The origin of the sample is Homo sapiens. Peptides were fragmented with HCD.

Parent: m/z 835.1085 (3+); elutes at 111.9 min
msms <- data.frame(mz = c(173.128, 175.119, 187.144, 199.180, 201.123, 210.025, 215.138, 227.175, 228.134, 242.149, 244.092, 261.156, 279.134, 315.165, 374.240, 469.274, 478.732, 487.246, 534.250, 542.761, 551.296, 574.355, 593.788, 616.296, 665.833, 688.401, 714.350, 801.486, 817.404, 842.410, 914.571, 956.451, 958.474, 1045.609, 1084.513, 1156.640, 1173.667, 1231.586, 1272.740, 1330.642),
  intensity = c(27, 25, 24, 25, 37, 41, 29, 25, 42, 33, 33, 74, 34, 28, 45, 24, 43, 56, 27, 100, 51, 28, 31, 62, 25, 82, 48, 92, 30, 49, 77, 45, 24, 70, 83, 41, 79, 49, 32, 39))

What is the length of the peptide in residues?
Length: 22 residues.

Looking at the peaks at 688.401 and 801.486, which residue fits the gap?
Delta = 113.085; match: leucine or isoleucine (L/I) (residue mass 113.084).

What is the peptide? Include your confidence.
1. AAASHIYQNQFVQMILNSLINK (confidence 99%)

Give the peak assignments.
ion	m/z
int SL-CO	173.128
int IL-CO	199.180
int SL	201.123
int IL	227.175
int VQ	228.134
y2+	261.156
int LNS	315.165
y3+	374.240
b9++	478.732
b10-NH3++	534.250
b10++	542.761
b6+	551.296
y5+	574.355
b11++	616.296
b12++	665.833
y6+	688.401
b7+	714.350
y7+	801.486
b8+	842.410
y8+	914.571
b9+	956.451
y9+	1045.609
b10+	1084.513
y10-NH3+	1156.640
y10+	1173.667
b11+	1231.586
y11+	1272.740
b12+	1330.642

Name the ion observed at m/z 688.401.
The annotation at m/z 688.401 is y6+, which stands for the last 6 residues (NSLINK), charge 1+.

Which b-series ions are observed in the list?
b6, b7, b8, b9, b10, b11 and b12.

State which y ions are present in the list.
y2, y3, y5, y6, y7, y8, y9, y10 and y11.